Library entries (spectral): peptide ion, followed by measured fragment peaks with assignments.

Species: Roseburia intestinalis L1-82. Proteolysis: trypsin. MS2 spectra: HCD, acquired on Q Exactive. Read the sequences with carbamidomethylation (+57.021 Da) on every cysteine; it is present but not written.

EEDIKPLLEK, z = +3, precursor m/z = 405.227
84.0449:47% (Imm-E-18)
84.0813:47% (Imm-K-17)
86.0970:61% (Imm-L/I)
92.1370:4%
102.0554:17% (a1)
110.0716:4%
120.0810:7%
129.0659:4%
129.1023:100% (y1-18)
130.0864:11% (y1-17)
136.0757:7%
147.1127:23% (y1)
167.0816:7%
175.1187:3%
183.1493:8% (internal PL-28)
195.0765:13%
201.1234:20%
211.1438:11% (internal PL)
213.0868:14%
215.1389:3%
223.0633:12%
225.0429:3%
231.0977:5% (a2)
240.1338:3%
241.0816:14% (b2-18)
258.1448:12% (y2-18)
276.1552:8% (y2)
299.0616:9%
300.1923:9% (y5^2)
324.2281:4% (internal PLL)
339.2386:3% (internal IKP)
355.7261:5% (y6-17^2)
356.1088:5% (b3-18)
364.2394:7% (y6^2)
389.2397:13% (y3)
420.7806:3% (y7^2)
453.2693:4% (internal PLLE)
502.3229:6% (y4)
599.3762:27% (y5)
727.4687:6% (y6)
Certainty: 99%

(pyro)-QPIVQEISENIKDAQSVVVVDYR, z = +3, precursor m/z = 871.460
181.0969:7% (a2)
185.1647:23% (internal IV-28)
209.0916:9% (b2)
213.1596:6% (internal IV)
217.0818:7% (internal SE)
228.1340:21% (internal VQ)
244.0929:5% (internal EN)
258.1081:20% (internal QE)
294.1808:28% (a3)
312.1555:6%
322.1758:12% (b3)
331.1244:14% (internal SEN)
338.1819:100% (y2)
340.1500:4%
341.2184:7% (internal IVQ)
357.1766:12% (internal VQE)
371.1915:6% (internal QEI)
393.2492:43% (a4)
421.2441:27% (b4)
438.2707:6% (internal PIVQ)
444.2065:8% (internal ISEN)
453.2090:14% (y3)
549.3027:14% (b5)
552.2762:13% (y4)
651.3460:25% (y5)
678.3450:23% (b6)
689.8685:5% (y12^2)
750.4141:34% (y6)
849.4822:12% (y7)
911.4699:10% (y16^2)
936.5149:22% (y8)
968.0106:6% (y17^2)
1032.5272:8% (y18^2)
1064.5751:9% (y9)
1088.5491:9%
1096.5635:5% (y19^2)
1135.6099:12% (y10)
1234.6240:5% (b11)
1250.6370:20% (y11)
1378.7341:17% (y12)
Certainty: 99%

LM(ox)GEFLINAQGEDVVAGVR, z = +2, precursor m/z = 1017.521
171.1488:6%
175.1187:19% (y1)
180.1016:44%
197.1283:9% (b2-64)
205.0640:12% (internal M(ox)G)
244.1005:8%
261.1263:24% (b2)
261.1589:6% (internal FL)
318.1477:11% (b3)
331.2085:15% (y3)
334.1065:20% (internal M(ox)GE)
334.1387:13% (internal GEF)
402.2455:18% (y4)
419.1955:8% (a4)
447.1904:18% (b4)
447.2233:8% (internal GEFL)
481.1751:10% (internal M(ox)GEF)
501.3137:12% (y5)
530.2605:11% (b5-64)
566.2640:11% (a5)
594.2583:17% (b5)
600.3821:28% (y6)
643.3442:16% (b6-64)
662.3212:7%
679.3471:13% (a6)
707.3415:15% (b6)
715.4091:12% (y7)
756.4274:7% (b7-64)
901.4726:35% (y9)
1011.5206:6% (y10-18)
1012.5068:12% (y10-17)
1029.5311:26% (y10)
1100.5681:39% (y11)
1197.5857:11% (y12-17)
1214.6117:100% (y12)
1263.5385:8%
1327.6960:61% (y13)
1440.7795:28% (y14)
1587.8502:21% (y15)
1773.9126:17% (y17)
Certainty: 99%